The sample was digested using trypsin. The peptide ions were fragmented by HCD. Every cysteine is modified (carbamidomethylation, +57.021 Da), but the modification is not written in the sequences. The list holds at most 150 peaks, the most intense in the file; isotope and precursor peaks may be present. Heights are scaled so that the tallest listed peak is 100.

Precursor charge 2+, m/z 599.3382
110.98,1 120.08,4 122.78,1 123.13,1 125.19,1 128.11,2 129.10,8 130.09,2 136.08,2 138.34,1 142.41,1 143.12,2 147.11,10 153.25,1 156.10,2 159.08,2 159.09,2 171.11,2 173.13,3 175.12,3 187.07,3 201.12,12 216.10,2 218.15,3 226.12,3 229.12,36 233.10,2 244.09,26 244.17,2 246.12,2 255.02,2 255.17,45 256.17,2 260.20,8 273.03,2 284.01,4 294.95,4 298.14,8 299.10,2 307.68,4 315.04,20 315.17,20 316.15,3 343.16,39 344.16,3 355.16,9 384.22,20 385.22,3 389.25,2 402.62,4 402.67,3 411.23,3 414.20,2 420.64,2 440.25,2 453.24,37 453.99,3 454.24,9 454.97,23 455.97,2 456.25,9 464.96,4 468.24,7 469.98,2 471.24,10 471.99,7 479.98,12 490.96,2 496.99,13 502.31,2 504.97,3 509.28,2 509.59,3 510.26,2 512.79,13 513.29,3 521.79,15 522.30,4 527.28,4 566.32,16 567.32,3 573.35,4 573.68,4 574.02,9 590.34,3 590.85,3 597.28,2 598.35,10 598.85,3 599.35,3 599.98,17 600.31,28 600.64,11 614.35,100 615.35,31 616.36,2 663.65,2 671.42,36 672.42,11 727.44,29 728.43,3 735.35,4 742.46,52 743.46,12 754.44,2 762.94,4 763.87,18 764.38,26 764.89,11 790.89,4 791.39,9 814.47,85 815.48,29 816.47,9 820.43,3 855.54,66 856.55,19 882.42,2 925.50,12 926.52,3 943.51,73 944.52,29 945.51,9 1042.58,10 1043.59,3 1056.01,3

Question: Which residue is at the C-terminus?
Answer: Lysine, K.

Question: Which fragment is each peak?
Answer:
147.11  y1 +K
260.20  y2 +I
389.25  y3 +E
614.35  y5 +PQ
307.68  y5 2+
727.44  y6 +L
814.47  y7 +S
943.51  y8 +E
1042.58  y9 +V
521.79  y9 2+
156.10  b1 +[Acetyl]-L
255.17  b2 +V
384.22  b3 +E
471.24  b4 +S
129.10  y1-H2O
130.09  y1-NH3
925.50  y8-H2O
512.79  y9-H2O 2+
453.24  b4-H2O
566.32  b5-H2O
128.11  a1
590.34  precursor-H2O 2+
173.13  internal SL-CO
201.12  internal SL
226.12  internal PQ
229.12  internal VE
298.14  internal VES-H2O
316.15  internal VES
355.16  internal PQE
468.24  internal LPQE
256.17  b2 isotope
385.22  b3 isotope
454.24  b4-H2O isotope
513.29  y9-H2O 2+ isotope
522.30  y9 2+ isotope
567.32  b5-H2O isotope
615.35  y5 isotope
616.36  y5 2nd isotope
815.48  y7 isotope
944.52  y8 isotope
945.51  y8 2nd isotope
1043.59  y9 isotope

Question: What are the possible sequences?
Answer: [Acetyl]-LVESLPQEIK 99%